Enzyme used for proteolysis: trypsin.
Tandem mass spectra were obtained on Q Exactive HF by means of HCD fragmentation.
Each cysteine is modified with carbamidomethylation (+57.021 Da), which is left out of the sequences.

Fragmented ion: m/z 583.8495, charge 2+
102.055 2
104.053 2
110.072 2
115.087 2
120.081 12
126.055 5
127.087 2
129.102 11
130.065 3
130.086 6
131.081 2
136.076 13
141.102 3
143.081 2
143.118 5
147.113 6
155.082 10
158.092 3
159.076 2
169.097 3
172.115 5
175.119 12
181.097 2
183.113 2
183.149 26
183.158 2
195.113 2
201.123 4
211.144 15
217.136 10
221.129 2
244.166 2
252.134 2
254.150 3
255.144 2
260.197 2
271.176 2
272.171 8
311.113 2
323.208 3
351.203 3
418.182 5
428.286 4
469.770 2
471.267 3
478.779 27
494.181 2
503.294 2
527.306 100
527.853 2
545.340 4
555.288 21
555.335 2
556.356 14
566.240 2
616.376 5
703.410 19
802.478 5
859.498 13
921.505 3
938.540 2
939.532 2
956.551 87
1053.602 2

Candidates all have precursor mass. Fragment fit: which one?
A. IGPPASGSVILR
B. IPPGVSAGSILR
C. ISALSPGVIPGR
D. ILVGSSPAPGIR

Which one? B, IPPGVSAGSILR.

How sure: 0.99
Fragment ions: y11++ 527.306 | y10 956.551 | y10++ 478.779 | a2 183.149 | y7 703.410 | b2 211.144 | y9 859.498 | y1 175.119 | PG internal 155.082 | y8 802.478 | y6 616.376 | y5 545.340 | SI internal 201.123 | PGV internal 254.150 | PPGV internal 351.203 | y1-NH3 158.092 | PPG internal 252.134 | SA internal 159.076 | y10-H2O 938.540 | PG-CO internal 127.087 | SA-CO internal 131.081 | SI-H2O internal 183.113 | y10-H2O++ 469.770 | y2-NH3 271.176 | y10-NH3 939.532 | y11 1053.602 | PP internal 195.113